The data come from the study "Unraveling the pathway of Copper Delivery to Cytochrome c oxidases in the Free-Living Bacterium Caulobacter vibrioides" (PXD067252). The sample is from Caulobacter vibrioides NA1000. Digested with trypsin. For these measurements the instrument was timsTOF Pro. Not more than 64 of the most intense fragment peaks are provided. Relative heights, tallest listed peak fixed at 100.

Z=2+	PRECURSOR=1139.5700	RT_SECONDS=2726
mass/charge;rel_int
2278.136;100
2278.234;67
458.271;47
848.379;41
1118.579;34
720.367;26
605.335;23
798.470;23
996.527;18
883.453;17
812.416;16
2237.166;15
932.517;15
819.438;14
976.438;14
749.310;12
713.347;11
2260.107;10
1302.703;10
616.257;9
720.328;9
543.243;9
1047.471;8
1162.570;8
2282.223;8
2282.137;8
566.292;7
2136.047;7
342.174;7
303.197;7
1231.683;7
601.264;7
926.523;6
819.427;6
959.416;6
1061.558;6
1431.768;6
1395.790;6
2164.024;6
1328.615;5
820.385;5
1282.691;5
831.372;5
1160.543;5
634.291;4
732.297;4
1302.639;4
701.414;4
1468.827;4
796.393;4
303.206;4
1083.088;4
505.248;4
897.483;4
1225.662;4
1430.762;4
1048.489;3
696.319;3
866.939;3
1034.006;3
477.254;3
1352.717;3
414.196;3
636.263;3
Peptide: AAAQYEDVQAIGELVDFPSVR 99%
Mods: none
Molecular formula: C101H156N26O34
Mass error: -1.0 ppm
Share of listed intensity explained: 55%
Cleavages seen: 15 of 20
Order taken from the database: A3-Q4, P18-R21
Fragment annotation: 342.174 b4+, 414.196 internal-DVQA, 458.271 y4+, 505.248 b5+, 605.335 y5+, 634.291 b6+, 720.367 y6+, 749.310 b7+, 819.438 y7+, 820.385 a8+, 848.379 b8+, 932.517 y8+, 959.416 b9-NH3+, 976.438 b9+, 1047.471 b10+, 1061.558 y9+, 1118.579 y10+, 1160.543 b11+, 1231.683 y11+, 1302.703 y12+, 1328.615 b13-H2O+, 1430.762 y13+, 1431.768 y13+ isotope, 2136.047 y19+, 2278.136 precursor+
Another precursor seems to contribute: NLDEAGIVAIGAEVQPGDILVGK/2 at m/z 1139.61, with 543.243 b5+, 701.414 y7+, 713.347 b7+, 798.470 y8+, 812.416 b8+, 883.453 b9+, 926.523 y9+, 1282.691 y13+, 1395.790 y14+